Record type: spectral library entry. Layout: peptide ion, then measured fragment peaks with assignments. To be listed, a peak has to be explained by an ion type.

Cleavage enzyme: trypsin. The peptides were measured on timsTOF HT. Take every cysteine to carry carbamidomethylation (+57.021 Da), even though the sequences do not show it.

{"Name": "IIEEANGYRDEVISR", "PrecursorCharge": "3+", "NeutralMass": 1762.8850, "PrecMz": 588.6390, "mz": [356.22, 474.31, 519.27, 547.79, 603.35, 604.80, 631.33, 718.37, 769.37, 857.46, 1208.60, 1279.64, 1391.66, 1408.68, 1519.71, 1650.81], "intensity": [3, 4, 2, 5, 3, 7, 2, 4, 100, 2, 15, 40, 7, 52, 25, 93], "assignment": ["b3+", "y4+", "y8++", "y9++", "y5+", "y10++", "y11-H2O++", "y6+", "y13++", "y7-NH3+", "y10+", "y11+", "y12-NH3+", "y12+", "y13-H2O+", "y14+"]}
Estimated confidence: 99%

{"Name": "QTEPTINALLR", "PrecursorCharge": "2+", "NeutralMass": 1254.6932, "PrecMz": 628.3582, "mz": [288.20, 341.15, 359.16, 440.76, 472.32, 540.23, 586.37, 699.45, 800.50, 897.55, 1026.60, 1127.64], "intensity": [2, 10, 6, 2, 10, 3, 29, 18, 20, 100, 17, 5], "assignment": ["y2+", "b3-H2O+", "b3+", "y8-NH3++", "y4+", "b5-NH3+", "y5+", "y6+", "y7+", "y8+", "y9+", "y10+"]}
Estimated confidence: 99%

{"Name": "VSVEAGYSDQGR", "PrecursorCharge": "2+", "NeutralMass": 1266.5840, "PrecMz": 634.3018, "mz": [397.21, 415.22, 541.25, 562.26, 625.29, 625.77, 725.32, 764.33, 782.34, 853.38, 982.42, 1081.48, 1168.53], "intensity": [9, 28, 15, 29, 15, 17, 25, 14, 83, 100, 68, 11, 18], "assignment": ["b4-H2O+", "b4+", "y10++", "y5+", "parent-H2O++", "parent-NH3++", "y6+", "y7-H2O+", "y7+", "y8+", "y9+", "y10+", "y11+"]}
Estimated confidence: 99%